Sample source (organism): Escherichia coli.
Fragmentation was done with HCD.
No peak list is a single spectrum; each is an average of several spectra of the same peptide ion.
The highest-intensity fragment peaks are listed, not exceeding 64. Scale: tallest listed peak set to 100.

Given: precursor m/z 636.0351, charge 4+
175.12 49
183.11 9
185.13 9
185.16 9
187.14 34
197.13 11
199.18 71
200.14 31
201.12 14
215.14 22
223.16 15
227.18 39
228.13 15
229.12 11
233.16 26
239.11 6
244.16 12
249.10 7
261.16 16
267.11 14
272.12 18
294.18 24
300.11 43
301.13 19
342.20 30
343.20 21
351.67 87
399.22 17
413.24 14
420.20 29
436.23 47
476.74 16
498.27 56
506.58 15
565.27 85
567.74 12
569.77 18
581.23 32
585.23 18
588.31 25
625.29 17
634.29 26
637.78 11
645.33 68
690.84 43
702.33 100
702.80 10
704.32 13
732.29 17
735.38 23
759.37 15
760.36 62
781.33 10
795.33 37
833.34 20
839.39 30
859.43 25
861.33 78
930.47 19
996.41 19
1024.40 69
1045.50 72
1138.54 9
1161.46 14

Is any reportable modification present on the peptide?
Yes - cyclised carbamidomethylation on C1.

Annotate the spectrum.
175.12 y1; 436.23 y3; 565.27 y4; 702.33 y5; 351.67 y5^2; 839.39 y6; 420.20 y6^2; 476.74 y7^2; 1138.54 y9; 569.77 y9^2; 634.29 y10^2; 690.84 y11^2; 759.37 y12^2; 506.58 y12^3; 300.11 b2; 585.23 b5; 732.29 b6; 861.33 b7; 1024.40 b8; 1161.46 b9; 581.23 b9^2; 637.78 b10^2; 795.33 b13^2; 625.29 y10-H2O^2; 272.12 a2; 833.34 a7; 996.41 a8; 239.11 internal-HE-CO; 249.10 internal-HE-H2O; 267.11 internal-HE; 301.13 internal-YH

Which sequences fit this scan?
C(+39.99)RPGMFEYHLEGEIHHEFNR (0.99)

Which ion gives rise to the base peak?
m/z 702.33 corresponds to y5, i.e. the last 5 residues (HEFNR), charge 1+.

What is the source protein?
Xaa-Pro aminopeptidase (pepP, P15034), residues 203 to 222.

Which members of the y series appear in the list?
y1, y3, y4, y5, y6, y7, y9, y10, y11 and y12.

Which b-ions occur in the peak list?
b2, b5, b6, b7, b8, b9, b10 and b13.